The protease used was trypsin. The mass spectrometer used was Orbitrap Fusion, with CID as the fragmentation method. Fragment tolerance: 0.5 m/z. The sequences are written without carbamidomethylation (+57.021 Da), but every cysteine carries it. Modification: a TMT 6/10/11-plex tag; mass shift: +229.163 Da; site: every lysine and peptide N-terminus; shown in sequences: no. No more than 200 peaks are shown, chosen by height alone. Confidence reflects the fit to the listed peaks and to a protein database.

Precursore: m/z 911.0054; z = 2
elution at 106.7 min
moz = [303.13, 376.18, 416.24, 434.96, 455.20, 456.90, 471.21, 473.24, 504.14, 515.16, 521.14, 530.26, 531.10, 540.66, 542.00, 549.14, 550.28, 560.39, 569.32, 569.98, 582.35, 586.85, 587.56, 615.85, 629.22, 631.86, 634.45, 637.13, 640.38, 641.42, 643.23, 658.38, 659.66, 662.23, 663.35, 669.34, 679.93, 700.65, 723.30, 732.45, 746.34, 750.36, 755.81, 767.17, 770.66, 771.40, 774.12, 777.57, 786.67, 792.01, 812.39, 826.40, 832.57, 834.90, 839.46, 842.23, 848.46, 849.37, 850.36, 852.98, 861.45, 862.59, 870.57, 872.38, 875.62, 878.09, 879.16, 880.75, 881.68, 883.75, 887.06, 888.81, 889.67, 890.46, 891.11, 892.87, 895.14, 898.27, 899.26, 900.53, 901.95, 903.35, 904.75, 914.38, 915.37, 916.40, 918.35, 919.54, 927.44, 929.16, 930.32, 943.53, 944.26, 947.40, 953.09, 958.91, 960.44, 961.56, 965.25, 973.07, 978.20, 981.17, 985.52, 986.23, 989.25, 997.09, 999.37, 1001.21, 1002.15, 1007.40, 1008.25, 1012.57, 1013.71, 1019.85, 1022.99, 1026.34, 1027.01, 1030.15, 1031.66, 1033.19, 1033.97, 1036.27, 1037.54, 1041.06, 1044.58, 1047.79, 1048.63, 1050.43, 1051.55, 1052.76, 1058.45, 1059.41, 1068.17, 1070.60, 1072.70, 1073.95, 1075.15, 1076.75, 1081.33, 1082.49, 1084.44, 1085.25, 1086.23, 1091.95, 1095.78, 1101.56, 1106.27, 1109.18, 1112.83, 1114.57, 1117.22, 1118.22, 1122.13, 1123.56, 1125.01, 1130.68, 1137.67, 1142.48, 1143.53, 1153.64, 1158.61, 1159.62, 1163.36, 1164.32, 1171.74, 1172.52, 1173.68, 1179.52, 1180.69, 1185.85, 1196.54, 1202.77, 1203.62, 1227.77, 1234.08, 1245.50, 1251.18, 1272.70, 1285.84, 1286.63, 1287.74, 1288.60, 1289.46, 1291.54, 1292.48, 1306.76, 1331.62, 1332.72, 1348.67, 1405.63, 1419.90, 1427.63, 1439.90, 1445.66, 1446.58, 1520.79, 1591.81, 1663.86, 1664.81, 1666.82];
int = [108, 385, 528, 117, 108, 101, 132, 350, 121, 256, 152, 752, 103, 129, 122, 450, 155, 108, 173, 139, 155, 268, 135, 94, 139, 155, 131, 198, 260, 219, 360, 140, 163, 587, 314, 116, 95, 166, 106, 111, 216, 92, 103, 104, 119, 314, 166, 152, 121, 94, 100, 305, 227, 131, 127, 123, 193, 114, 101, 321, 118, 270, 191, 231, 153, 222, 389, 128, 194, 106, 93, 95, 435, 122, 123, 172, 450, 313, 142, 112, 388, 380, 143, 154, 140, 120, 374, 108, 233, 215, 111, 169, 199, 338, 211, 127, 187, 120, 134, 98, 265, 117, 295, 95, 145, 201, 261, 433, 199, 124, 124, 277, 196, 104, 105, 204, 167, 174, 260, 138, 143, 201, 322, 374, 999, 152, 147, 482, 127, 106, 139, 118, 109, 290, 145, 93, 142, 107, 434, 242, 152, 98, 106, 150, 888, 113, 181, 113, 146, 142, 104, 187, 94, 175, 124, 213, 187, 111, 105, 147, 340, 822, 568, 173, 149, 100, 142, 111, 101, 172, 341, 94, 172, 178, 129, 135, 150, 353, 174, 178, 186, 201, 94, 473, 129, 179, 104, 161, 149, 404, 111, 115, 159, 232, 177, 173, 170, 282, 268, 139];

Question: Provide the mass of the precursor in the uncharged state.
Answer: 1819.996 Da. Working: subtract the proton mass 1.00728 from the m/z, then multiply by 2.

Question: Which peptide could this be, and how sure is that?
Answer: ADVQMEFIQGPK [99%]

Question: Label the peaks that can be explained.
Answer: 376.18 y1, 416.24 b2, 455.20 y2-H2O, 473.24 y2, 515.16 b3, 530.26 y3, 531.10 y3 isotope, 643.23 b4, 658.38 y4, 746.34 a5, 771.40 y5, 901.95 parent-H2O 2+, 903.35 b6, 918.35 y6, 919.54 y6 isotope, 1050.43 b7, 1051.55 b7 isotope, 1288.60 y9-H2O, 1289.46 y9-H2O isotope, 1291.54 b9, 1292.48 b9 isotope, 1348.67 b10, 1405.63 y10, 1427.63 b11-H2O, 1445.66 b11, 1446.58 b11 isotope, 1520.79 y11

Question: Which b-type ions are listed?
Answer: b2, b3, b4, b6, b7, b9, b10 and b11.

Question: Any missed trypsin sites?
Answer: Count: 0.

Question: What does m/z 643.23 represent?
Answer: At m/z 643.23: b4, corresponding to the first 4 residues (ADVQ), charge 1+.

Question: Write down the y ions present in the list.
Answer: y1, y2, y3, y4, y5, y6, y10 and y11.